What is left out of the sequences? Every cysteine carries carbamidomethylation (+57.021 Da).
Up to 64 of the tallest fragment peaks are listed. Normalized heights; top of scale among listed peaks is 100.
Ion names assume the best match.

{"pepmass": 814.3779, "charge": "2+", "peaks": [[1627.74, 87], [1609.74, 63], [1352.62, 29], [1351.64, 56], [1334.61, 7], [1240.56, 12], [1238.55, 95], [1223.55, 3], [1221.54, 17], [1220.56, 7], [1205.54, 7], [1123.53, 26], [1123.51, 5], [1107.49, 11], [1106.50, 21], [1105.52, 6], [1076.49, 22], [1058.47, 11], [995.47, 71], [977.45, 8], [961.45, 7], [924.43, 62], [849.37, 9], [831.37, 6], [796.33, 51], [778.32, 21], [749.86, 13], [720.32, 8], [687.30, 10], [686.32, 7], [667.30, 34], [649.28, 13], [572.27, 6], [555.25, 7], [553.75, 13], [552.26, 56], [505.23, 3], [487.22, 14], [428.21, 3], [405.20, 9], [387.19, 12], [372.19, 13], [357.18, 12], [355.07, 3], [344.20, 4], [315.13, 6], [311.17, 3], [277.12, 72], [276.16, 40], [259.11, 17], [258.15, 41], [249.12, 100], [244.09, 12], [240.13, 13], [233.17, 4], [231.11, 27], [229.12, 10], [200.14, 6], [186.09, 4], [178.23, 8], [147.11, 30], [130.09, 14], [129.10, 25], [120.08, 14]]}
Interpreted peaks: 120.08 F immonium, 129.10 y1-H2O, 130.09 y1-NH3, 147.11 y1, 200.14 int. AK, 229.12 int. LD, 244.09 int. DQ, 249.12 a2, 258.15 y2-H2O, 259.11 b2-H2O, 276.16 y2, 277.12 b2, 315.13 int. DQA, 357.18 int. LDQ, 372.19 b3-H2O, 387.19 y3-H2O, 405.20 y3, 428.21 int. LDQA, 487.22 b4-H2O, 505.23 b4, 552.26 y4, 553.75 y9-NH3^2+, 649.28 y5-H2O, 667.30 y5, 686.32 b6-H2O, 687.30 b6-NH3, 749.86 y12^2+, 778.32 y6-H2O, 796.33 y6, 924.43 y7, 977.45 y8-H2O, 995.47 y8, 1058.47 b9-H2O, 1076.49 b9, 1105.52 y9-H2O, 1106.50 y9-NH3, 1123.53 y9, 1205.54 b10-H2O, 1220.56 y10-H2O, 1221.54 y10-NH3, 1223.55 b10, 1238.55 y10, 1334.61 b11-H2O, 1351.64 y11
Candidates:
1. EFLDQAKEDFEEK, 0.99
Calculated monoisotopic mass: 1626.7413 Da
Explained intensity: 78%
Cleavages seen: 12 of 12
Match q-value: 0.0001
Protein match: cAMP-dependent protein kinase (LOC118276269, A0A9R0EQG0)
Position in protein: 20-32
Organism: Spodoptera frugiperda

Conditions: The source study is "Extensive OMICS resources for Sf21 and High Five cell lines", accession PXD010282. Species listed for the study: Spodoptera frugiperda and Trichoplusia ni. Conditions of this sample: strain: High Five; material: cells; extract: tryptic peptides, high pH reversed-phase prefractionated; method: MaxQuant Andromeda peak list, HCD FTMS. Enzymatic digestion was performed using trypsin. Fragments with a clear isotope pattern were recalculated as singly charged ions.